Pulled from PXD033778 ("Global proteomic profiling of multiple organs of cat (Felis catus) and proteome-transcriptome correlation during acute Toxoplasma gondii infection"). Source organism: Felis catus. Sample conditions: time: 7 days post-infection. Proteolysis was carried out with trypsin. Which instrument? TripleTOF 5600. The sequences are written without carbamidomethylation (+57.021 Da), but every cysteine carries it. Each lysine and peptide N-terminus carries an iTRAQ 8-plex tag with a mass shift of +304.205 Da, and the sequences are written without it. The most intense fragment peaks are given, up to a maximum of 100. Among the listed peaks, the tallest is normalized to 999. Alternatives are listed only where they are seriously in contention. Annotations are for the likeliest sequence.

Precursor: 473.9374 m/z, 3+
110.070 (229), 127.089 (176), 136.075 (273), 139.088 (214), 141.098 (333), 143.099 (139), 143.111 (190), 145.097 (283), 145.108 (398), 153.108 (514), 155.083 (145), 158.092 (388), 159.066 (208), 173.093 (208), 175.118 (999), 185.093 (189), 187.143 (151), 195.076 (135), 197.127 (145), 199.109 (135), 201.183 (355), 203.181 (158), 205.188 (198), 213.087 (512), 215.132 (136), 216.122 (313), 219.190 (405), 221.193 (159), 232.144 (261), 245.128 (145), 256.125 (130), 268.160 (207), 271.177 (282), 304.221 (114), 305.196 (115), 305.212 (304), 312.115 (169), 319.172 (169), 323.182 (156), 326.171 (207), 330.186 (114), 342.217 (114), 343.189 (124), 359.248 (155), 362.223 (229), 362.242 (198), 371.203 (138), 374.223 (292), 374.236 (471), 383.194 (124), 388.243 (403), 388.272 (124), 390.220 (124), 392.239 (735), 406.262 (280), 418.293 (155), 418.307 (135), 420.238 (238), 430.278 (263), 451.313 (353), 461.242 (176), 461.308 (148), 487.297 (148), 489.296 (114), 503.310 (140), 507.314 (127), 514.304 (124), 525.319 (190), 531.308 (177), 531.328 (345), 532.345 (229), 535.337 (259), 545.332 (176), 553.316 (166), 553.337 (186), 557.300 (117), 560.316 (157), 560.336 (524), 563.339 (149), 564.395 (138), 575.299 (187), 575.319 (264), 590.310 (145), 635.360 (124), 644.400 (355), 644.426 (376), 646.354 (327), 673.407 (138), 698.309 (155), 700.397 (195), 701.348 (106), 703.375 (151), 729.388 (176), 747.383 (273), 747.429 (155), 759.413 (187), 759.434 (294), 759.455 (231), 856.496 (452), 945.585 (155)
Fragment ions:
y1	175.118
b1	392.239
b3	560.336
y1-NH3	158.092
y6	646.354
intact tag	305.212
y5	575.319
y2	232.144
a3	532.345
y7-H2O	729.388
a2	461.308
b4	673.407
y5-H2O	557.300
b2	489.296
Likeliest peptide: SPAITATLEGR
Confidence in the match: high
Modified residues: only the fixed ones
Precursor error: -9.3 ppm
Explained intensity: 21%
Bond coverage: 8 of 10
Species: Felis catus
Stretches of unproven order: T7-E9